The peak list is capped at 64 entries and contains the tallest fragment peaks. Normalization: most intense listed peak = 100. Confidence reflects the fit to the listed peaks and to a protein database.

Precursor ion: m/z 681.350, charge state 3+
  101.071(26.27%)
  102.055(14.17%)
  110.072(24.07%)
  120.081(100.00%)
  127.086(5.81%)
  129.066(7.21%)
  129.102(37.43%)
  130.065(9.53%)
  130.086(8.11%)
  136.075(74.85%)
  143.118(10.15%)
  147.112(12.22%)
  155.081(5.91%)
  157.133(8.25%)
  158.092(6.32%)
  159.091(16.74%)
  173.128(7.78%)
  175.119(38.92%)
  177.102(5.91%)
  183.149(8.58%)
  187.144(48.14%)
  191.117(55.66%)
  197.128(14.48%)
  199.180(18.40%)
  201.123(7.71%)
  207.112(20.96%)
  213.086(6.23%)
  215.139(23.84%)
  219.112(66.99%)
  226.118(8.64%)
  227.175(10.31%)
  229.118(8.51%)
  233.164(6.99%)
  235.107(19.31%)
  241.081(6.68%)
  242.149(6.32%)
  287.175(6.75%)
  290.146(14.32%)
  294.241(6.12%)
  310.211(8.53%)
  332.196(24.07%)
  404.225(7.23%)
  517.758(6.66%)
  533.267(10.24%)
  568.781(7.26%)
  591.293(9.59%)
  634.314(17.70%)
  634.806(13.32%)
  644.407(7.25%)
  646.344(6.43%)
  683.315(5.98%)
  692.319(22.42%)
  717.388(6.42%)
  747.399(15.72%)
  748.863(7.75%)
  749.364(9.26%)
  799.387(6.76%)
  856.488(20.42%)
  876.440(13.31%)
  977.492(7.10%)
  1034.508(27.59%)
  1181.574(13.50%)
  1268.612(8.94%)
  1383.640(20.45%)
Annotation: 175.119 y1 | 290.146 y2 | 634.314 y5 | 747.399 y6 | 876.440 y7 | 977.492 y8 | 1034.508 y9 | 517.758 y9++ | 1181.574 y10 | 591.293 y10++ | 1268.612 y11 | 634.806 y11++ | 1383.640 y12 | 692.319 y12++ | 748.863 y13++ | 799.387 y14++ | 219.112 b2 | 332.196 b3 | 158.092 y1-NH3 | 683.315 y12-H2O++ | 191.117 a2 | 173.128 internal-LS-CO | 187.144 internal-IT-CO | 197.128 internal-IT-H2O | 199.180 internal-II-CO | 201.123 internal-LS | 207.112 internal-SF-CO | 215.139 internal-IT | 227.175 internal-II | 229.118 internal-IN[Deamidated] | 235.107 internal-SF | 102.055 imm. E | 120.081 imm. F | 749.364 y13++ M+1
Hits:
- AFIITIN[Deamidated]SFGTELSKEDR	0.90
- AFIITLN[Deamidated]SFGTELSKEDR	0.05
Modified residues: deamidation on N7; Formula: C91H144N22O31; Matched intensity: 65%; Cleavages seen: 14 of 17; Residues the ladder does not order: A1-F2, S14-E16

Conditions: Material from Homo sapiens was analysed. Recorded for this sample: material: peripheral blood mononuclear cells; treatment: untreated control; extract: nuclear proteins; method: Q Exactive LC-MS/MS. Proteins were proteolysed with trypsin. For these spectra the fragmentation method was HCD.